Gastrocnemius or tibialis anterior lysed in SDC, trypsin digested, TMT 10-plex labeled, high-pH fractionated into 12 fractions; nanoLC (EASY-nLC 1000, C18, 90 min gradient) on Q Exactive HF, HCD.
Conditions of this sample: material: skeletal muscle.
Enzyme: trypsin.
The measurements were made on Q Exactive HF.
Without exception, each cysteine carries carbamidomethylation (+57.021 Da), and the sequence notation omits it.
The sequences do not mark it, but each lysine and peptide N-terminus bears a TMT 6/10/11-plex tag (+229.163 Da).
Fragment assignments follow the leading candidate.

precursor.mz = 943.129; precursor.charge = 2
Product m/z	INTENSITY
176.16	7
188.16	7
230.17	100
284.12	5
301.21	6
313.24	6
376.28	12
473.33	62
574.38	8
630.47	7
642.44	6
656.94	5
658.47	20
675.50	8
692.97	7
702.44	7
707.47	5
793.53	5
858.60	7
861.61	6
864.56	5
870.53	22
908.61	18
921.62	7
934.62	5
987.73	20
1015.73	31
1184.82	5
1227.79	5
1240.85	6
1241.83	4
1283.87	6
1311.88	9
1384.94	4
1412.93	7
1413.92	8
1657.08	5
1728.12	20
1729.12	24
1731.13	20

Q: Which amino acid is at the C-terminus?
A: K, lysine.

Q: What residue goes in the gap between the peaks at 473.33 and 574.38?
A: The gap equals 101.05 and corresponds to threonine (T), which has a residue mass of 101.05.

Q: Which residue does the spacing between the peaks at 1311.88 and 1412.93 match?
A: Subtraction gives 101.05, which matches the residue mass of threonine (T) (101.05).

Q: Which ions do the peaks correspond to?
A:
376.28	y1
473.33	y2
574.38	y3
702.44	y5
870.53	y7
1227.79	y8
301.21	b1
658.47	b2
1015.73	b3
1240.85	b6
1311.88	b7
1412.93	b8
630.47	a2
987.73	a3
1384.94	a8
934.62	precursor-NH3++
230.17	intact tag
1413.92	b8 13C

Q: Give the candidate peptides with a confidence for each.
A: AKKPAGATPK
Match probability: 99%

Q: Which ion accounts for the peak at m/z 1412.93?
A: The ion at m/z 1412.93 is b8, corresponding to the first 8 residues (AKKPAGAT), charge 1+.

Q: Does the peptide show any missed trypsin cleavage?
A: 1, located after K2.

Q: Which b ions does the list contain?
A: b1, b2, b3, b6, b7 and b8.

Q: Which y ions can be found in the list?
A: y1, y2, y3, y5, y7 and y8.